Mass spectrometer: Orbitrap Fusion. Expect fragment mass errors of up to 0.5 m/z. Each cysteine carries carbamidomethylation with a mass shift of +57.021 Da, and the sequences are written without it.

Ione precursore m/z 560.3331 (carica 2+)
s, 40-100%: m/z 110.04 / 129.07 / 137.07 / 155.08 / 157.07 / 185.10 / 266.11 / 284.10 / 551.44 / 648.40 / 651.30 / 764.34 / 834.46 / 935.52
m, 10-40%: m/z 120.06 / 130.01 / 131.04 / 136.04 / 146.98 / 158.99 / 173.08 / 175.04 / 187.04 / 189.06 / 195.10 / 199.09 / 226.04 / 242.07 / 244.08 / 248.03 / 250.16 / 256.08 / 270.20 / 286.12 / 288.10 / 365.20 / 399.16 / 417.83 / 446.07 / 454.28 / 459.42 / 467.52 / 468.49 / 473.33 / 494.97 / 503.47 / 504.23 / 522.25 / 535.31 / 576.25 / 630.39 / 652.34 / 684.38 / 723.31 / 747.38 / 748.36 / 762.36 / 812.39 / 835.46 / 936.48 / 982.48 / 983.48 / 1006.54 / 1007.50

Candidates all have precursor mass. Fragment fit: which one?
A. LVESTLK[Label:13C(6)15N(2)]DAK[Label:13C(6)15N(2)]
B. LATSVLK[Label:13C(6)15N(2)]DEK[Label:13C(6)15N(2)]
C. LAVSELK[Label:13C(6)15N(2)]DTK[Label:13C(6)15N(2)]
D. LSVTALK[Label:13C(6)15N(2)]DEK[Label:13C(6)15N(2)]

B; LATSVLK[Label:13C(6)15N(2)]DEK[Label:13C(6)15N(2)]. How many b and y ions does each candidate match? 5 for A, 14 for B, 8 for C and 7 for D.

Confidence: confident
Explained peaks:
mz,ion
155.08,y1
284.10,y2
399.16,y3
535.31,y4
648.40,y5
747.38,y6
834.46,y7
417.83,y7++
935.52,y8
468.49,y8++
1006.54,y9
185.10,b2
286.12,b3
137.07,y1-H2O
630.39,y5-H2O
454.28,b5-H2O
157.07,a2
551.44,parent-H2O++
748.36,y6 isotope
835.46,y7 isotope
936.48,y8 isotope